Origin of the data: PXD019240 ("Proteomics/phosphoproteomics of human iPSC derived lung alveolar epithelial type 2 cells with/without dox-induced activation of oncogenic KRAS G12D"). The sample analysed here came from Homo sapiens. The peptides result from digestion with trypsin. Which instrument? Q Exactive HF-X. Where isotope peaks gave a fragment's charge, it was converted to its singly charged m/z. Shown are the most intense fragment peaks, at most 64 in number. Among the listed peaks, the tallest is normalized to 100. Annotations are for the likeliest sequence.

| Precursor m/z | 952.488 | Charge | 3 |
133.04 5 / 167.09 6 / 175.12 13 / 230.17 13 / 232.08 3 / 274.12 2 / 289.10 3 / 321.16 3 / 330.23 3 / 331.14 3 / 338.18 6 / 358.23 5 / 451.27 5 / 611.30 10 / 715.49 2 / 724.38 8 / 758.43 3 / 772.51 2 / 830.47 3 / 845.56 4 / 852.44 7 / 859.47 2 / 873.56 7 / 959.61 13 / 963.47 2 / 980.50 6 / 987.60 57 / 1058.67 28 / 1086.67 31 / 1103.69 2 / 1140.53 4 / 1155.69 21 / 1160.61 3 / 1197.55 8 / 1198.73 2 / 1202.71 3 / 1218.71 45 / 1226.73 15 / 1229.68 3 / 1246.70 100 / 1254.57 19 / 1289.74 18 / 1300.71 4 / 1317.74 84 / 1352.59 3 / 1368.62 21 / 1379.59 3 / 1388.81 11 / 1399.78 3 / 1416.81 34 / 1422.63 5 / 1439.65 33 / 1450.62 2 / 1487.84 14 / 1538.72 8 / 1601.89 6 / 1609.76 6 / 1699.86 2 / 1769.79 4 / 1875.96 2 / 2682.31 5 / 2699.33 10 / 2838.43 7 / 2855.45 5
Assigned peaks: 1246.70 [b7]; 1317.74 [b8]; 987.60 [b5]; 1218.71 [a7]; 1416.81 [b9]; 1439.65 [y12]; 1086.67 [b6]; 1058.67 [a6]; 1368.62 [y11]; 1254.57 [y10]; 1289.74 [a8]; 1487.84 [b10]; 230.17 [intact tag]; 959.61 [a5]; 175.12 [y1]; 1388.81 [a9]; 611.30 [y4]; 724.38 [y5]; 1538.72 [y13]; 1197.55 [y9]; 873.56 [b4]; 852.44 [y6]; 338.18 [y2]; 1609.76 [y14]; 1601.89 [b11]; 980.50 [y7]; 2855.45 [p]; 451.27 [y3]; 358.23 [b1]; 1422.63 [y12-NH3]; 133.04 [immonium C(cam)]; 1769.79 [y15]; 1140.53 [y8]; 1300.71 [b8-NH3]; 845.56 [a4]; 321.16 [y2-NH3]; 232.08 [int C[+57.0215]A]; 331.14 [int VC[+57.0215]A]; 1229.68 [b7-NH3]; 1399.78 [b9-NH3]; 289.10 [int C[+57.0215]Q]; 330.23 [a1]; 963.47 [y7-NH3]; 772.51 [b3]; 274.12 [int LC[+57.0215]]; 1875.96 [b14]; 715.49 [b2]
Peptide matches:
1. [+229.1629]-QK[+229.1629]GTNVC[+57.0215]AVANGGC[+57.0215]QQLC[+57.0215]LYR [99%]
Elemental formula: C113[13C]8H201N35[15N]2O36S3 | Theoretical neutral mass: 2854.4406 Da | Matched intensity: 88% | Backbone bonds with an ion: 20 of 20 | Precursor neutral mass: 2854.442 Da | Order not fixed by the main ion series: none